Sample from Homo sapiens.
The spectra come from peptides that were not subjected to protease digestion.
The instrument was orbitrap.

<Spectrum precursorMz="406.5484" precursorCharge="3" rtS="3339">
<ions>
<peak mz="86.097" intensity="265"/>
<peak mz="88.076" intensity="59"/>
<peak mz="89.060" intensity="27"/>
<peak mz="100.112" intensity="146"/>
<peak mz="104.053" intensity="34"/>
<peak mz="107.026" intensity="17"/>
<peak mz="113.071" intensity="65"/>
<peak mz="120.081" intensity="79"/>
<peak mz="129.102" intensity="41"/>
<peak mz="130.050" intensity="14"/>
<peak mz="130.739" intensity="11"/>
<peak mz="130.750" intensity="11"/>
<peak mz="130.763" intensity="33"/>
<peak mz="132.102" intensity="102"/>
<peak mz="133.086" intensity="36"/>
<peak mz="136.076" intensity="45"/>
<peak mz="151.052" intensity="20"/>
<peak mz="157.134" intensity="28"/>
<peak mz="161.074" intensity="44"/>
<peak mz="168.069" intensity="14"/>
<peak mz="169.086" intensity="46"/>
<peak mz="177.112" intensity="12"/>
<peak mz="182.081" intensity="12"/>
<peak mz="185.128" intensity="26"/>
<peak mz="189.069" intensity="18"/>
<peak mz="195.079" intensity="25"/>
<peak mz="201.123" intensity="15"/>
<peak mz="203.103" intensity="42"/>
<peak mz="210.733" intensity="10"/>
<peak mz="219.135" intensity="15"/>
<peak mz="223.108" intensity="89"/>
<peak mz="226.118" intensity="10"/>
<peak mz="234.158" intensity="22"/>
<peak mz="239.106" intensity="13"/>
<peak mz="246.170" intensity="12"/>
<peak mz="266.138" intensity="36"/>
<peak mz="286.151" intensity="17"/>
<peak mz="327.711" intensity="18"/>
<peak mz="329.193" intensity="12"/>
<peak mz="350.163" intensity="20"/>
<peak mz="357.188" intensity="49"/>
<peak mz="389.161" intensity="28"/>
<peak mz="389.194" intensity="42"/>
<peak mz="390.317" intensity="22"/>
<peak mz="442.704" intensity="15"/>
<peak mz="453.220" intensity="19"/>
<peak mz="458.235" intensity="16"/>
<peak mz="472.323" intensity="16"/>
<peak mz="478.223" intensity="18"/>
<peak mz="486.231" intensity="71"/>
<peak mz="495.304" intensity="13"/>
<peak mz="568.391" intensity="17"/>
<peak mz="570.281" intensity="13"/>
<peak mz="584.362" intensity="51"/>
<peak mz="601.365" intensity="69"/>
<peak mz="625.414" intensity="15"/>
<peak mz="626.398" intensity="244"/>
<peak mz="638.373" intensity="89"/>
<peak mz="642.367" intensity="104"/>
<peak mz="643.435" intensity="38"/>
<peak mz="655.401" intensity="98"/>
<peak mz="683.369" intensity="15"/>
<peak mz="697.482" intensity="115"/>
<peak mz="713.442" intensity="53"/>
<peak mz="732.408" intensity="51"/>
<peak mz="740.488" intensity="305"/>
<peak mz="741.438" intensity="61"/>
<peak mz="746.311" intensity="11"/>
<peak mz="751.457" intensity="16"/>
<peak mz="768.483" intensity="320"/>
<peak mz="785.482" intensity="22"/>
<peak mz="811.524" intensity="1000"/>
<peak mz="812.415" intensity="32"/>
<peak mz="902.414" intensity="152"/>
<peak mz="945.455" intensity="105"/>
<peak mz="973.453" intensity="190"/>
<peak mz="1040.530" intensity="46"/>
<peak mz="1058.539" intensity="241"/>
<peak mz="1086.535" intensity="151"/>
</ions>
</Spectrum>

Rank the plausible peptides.
REAEMERALL, secure

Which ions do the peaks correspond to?
- y1, 132.102
- y4, 472.323
- y5, 601.365
- y6, 732.408
- b2, 286.151
- b3, 357.188
- b4, 486.231
- b6, 746.311
- b7, 902.414
- b8, 973.453
- b9, 1086.535
- y8-NH3++, 458.235
- b7-H2O++, 442.704
- b8-H2O++, 478.223
- a3, 329.193
- a8, 945.455
- a9, 1058.539
- imm. L/I, 86.097
- imm. M, 104.053

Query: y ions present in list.
y1, y4, y5 and y6.